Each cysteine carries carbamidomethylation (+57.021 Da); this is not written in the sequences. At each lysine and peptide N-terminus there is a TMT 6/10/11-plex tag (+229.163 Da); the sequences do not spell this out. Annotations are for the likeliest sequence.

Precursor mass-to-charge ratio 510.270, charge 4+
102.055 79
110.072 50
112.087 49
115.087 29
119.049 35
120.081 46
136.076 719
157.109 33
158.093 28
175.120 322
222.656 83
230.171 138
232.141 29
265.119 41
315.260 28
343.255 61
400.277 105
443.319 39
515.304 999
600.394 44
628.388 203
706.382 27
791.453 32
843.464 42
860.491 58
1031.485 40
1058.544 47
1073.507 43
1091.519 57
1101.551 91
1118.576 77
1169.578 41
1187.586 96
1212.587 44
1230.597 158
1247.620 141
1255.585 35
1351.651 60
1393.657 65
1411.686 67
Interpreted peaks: 175.120 is y1 +R, 222.656 is y3 2+ +LR, 860.491 is y6 +MRE, 1118.576 is y8 +EE, 1247.620 is y9 +E, 343.255 is b1 +L, 400.277 is b2 +G, 515.304 is b3 +D, 628.388 is b4 +L, 791.453 is b5 +Y, 157.109 is y1-H2O, 158.093 is y1-NH3, 843.464 is y6-NH3, 1101.551 is y8-NH3, 1230.597 is y9-NH3, 1393.657 is y10-NH3, 315.260 is a1, 600.394 is a4, 102.055 is imm E, 112.087 is imm R-NH3, 136.076 is imm Y, 230.171 is whole tag
Suggested sequence: LGDLYEEEMRELRR
Conf.: near certain, 99%
Mods: only the fixed ones; Elemental formula: C84[13C]4H145N24[15N]O28S; Theoretical neutral mass: 2037.0516 Da; Share of listed intensity explained: 81%; Bond coverage: 9 of 13; Protein: Vimentin (VIM, P08670); Residues: 146-159; Organism: Homo sapiens; Stretches of unproven order: M9-E11, L12-R13

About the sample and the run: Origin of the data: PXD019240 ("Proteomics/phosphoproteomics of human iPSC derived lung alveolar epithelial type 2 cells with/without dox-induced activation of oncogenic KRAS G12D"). The sample was prepared from Homo sapiens. The sample: strain: iPSC line with NKX2-1 GFP and SFTPC tdTomato reporters; material: iPSC-derived alveolar epithelial type 2 cells; genotype: doxycycline-inducible KRAS G12D in AAVS1; extract: whole proteome; tmt mix: doxycycline vs vehicle. Digestion of the proteins employed trypsin. What were the spectra measured on? Q Exactive HF-X. These are deconvoluted peaks, so an ion of higher charge, the precursor included, can appear at its 1+ m/z.